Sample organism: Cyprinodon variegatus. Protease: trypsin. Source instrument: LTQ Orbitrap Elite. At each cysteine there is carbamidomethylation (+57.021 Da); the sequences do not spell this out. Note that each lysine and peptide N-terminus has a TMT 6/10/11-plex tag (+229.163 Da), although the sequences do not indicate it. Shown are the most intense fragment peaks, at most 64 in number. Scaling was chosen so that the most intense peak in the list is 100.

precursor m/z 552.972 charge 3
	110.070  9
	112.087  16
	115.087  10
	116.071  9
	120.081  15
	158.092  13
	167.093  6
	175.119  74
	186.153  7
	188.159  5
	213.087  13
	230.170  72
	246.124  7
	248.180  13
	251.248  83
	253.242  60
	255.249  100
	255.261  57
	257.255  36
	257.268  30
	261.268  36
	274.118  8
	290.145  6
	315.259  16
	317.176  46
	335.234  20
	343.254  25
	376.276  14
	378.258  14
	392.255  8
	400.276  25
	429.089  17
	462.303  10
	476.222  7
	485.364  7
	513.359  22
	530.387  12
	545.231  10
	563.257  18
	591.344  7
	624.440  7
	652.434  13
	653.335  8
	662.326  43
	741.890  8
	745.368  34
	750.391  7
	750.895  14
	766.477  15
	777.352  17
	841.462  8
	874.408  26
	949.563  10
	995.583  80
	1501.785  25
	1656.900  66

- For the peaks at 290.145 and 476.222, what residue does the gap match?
  Delta = 186.077; match: tryptophan (W) (residue mass 186.079).

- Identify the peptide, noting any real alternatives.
  LGLRNPDVSWDR (99%)

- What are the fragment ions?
  995.583 = b7, 175.119 = y1, 230.170 = whole tag, 1656.900 = parent, 662.326 = y5, 874.408 = y7, 343.254 = b1, 400.276 = b2, 513.359 = b3, 335.234 = b4^2+, 563.257 = y4, 777.352 = y6, 315.259 = a1, 112.087 = immonium R-NH3, 766.477 = b5-NH3, 158.092 = y1-NH3, 652.434 = b4-NH3, 392.255 = b5^2+, 485.364 = a3, 591.344 = b9^2+, 476.222 = y3, 290.145 = y2